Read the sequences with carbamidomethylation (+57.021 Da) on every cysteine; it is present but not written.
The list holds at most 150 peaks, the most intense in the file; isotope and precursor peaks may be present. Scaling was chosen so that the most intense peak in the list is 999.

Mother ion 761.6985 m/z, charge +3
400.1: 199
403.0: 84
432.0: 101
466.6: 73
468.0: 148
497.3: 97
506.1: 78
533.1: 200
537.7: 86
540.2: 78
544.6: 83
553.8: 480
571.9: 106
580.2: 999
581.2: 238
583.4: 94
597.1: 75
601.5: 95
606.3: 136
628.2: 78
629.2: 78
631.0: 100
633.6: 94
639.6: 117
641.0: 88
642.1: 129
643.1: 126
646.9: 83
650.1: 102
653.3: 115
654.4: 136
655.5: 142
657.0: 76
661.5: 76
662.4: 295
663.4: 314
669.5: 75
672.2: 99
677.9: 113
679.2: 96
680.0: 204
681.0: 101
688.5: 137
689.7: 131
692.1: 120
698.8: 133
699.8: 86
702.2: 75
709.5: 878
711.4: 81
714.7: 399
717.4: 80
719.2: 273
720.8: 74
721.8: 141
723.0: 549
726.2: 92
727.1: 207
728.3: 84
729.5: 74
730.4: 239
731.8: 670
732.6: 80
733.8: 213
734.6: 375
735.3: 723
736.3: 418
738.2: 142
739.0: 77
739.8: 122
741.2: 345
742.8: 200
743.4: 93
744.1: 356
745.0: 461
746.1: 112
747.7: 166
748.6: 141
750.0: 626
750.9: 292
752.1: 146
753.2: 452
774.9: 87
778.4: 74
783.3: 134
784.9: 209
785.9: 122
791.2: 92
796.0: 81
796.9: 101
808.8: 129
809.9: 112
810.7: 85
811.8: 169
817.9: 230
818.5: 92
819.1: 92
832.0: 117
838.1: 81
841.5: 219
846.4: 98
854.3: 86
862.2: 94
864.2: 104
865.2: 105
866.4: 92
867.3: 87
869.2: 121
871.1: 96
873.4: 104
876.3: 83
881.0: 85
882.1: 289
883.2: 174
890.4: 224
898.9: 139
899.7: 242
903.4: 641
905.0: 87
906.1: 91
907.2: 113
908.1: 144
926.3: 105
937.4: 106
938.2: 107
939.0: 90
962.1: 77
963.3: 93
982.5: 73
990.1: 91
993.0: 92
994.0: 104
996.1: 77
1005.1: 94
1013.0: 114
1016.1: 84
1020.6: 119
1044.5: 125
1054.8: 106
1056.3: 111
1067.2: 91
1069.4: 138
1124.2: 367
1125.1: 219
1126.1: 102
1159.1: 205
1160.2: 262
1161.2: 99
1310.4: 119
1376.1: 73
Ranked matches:
* EQDIYFQSIPEAVTETEQR | 99%
Mods: none
Chemical formula: C99H151N25O37
Theoretical neutral mass: 2282.0703 Da
Bond coverage: 6 of 18
Residues whose order the peaks leave open: E1-I4, Q7-I9, P10-A12, V13-T14, E15-R19
Labelled peaks: 553.8 b(9)-H2O^2, 580.2 y(10)^2, 662.4 y(5), 711.4 b(12)^2, 744.1 y(13)^2, 778.4 b(6)-H2O, 817.9 y(14)^2, 899.7 y(15)^2

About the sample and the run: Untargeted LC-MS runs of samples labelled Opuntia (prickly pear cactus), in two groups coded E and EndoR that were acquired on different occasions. The protein sample was treated with trypsin for digestion. Acquired with CID fragmentation. MS2 resolution: low (0.5 m/z tolerance).